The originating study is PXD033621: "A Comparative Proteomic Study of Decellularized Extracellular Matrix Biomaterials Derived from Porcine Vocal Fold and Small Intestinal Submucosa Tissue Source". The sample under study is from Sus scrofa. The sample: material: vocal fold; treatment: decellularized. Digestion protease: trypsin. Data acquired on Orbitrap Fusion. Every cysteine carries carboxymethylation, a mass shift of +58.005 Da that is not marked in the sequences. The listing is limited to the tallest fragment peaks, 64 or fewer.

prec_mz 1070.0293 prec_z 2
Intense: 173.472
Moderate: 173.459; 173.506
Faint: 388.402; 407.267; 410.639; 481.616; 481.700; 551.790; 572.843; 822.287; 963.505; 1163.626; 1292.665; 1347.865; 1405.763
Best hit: TDLEM[Oxidation]QIESLNEELAFLK
ID confidence: 0.90
Mods: oxidation on M5 | Calculated mass: 2138.0453 Da | Error: -0.6 ppm | Intensity explained: 8% | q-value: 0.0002
Ion assignments: 407.267 -> y(3), 963.505 -> y(8), 1163.626 -> y(10), 1292.665 -> y(11), 1405.763 -> y(12)